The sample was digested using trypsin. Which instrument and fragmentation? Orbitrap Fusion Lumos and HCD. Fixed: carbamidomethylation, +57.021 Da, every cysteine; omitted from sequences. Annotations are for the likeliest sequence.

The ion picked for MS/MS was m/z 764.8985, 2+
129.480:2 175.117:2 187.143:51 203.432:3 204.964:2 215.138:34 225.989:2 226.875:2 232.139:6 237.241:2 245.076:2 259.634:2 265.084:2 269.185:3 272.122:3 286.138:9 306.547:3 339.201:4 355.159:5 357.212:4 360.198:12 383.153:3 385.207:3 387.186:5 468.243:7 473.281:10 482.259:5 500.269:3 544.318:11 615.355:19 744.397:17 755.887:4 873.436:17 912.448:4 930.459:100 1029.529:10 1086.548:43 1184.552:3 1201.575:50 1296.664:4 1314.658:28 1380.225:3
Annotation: [(175.117, "y1"), (187.143, "a2"), (215.138, "b2"), (232.139, "y2"), (272.122, "internal DGV"), (286.138, "internal IDG"), (360.198, "y3"), (385.207, "internal IDGV"), (473.281, "y4"), (482.259, "b5-H2O"), (500.269, "b5"), (544.318, "y5"), (615.355, "y6"), (744.397, "y7"), (755.887, "precursor-H2O(2+)"), (873.436, "y8"), (912.448, "y9-H2O"), (930.459, "y9"), (1029.529, "y10"), (1086.548, "y11"), (1184.552, "y12-NH3"), (1201.575, "y12"), (1314.658, "y13")]
Peptide call: TIIDGVGEEAAIQGR (prob. 0.99)
Elemental formula: C64H109N19O24; Calculated mass: 1527.7893 Da; Precursor mass error: -4.5 ppm; Matched intensity: 88%; Backbone bonds with an ion: 13 of 14; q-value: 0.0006; Neutral mass: 1527.782 Da; Specificity: one end was not made by the enzyme